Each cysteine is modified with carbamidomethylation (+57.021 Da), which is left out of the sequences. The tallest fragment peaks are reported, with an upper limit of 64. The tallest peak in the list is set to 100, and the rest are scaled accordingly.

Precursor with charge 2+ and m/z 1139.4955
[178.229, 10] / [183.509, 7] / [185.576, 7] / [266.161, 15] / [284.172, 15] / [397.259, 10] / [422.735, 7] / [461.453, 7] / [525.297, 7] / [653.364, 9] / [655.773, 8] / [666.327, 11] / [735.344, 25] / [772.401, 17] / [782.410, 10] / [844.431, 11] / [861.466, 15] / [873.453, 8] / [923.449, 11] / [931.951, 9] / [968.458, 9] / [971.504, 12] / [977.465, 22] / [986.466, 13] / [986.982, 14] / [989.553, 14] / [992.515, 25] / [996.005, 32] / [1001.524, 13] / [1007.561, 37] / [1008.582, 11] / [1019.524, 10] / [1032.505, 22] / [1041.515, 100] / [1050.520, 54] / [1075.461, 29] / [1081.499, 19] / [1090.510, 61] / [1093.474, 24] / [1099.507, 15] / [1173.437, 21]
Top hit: [Gln->pyro-Glu]-QEATPRS[Phospho]PCT[Phospho]PKEQQLHK (0.65); or [Gln->pyro-Glu]-QEAT[Phospho]PRSPCT[Phospho]PKEQQLHK (0.20)
Protein's organism: Mus musculus
Peak assignments under the best match: y2 +HK (284.17), y3 +L (397.26), y5 +QQ (653.36), y6 +E (782.41), y8 +PK (1007.56), b6 (666.33), y2-18 (266.16), y8-18 (989.55), y17-17^2 (1075.46), b7-98 (735.34), b10-98 (1173.44), parent-98^2 (1090.51)

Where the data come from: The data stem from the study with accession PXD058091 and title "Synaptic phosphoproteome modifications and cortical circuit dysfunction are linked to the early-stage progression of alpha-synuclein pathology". The sample is from Mus musculus. Peptides were generated by digestion with trypsin. The instrument in this experiment was Orbitrap Fusion Lumos; ions were fragmented by HCD.